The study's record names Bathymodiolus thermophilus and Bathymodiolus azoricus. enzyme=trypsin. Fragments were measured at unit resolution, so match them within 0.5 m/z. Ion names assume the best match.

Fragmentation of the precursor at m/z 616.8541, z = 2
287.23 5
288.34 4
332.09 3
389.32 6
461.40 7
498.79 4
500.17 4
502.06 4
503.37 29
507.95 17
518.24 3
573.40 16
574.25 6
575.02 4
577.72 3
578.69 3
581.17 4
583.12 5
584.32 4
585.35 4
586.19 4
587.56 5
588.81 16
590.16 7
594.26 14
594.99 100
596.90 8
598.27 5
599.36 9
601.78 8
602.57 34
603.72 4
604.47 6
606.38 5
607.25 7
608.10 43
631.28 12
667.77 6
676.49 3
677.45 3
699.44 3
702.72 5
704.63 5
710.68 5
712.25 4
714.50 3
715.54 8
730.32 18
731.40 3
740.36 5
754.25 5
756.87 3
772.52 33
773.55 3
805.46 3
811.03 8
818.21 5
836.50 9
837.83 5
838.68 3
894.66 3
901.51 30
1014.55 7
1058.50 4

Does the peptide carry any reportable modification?
Negative.

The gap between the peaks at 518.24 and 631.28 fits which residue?
Peak-to-peak difference 113.04; matches leucine or isoleucine (L/I), residue mass 113.08.

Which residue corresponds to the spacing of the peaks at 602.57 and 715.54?
Peak-to-peak difference 112.97; matches leucine or isoleucine (L/I), residue mass 113.08.

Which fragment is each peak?
y3 389.32, b4 461.40, y4 503.37, y9^2 507.95, b5 518.24, y5-NH3 585.35, y5 602.57, y5+i 603.72, precursor-H2O^2 608.10, b6 631.28, y6 715.54, b7 730.32, b7+i 731.40, y7 772.52, y7+i 773.55, y8 901.51, y9 1014.55, b10 1058.50

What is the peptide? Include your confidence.
* FAIEGLVNTLR: 99%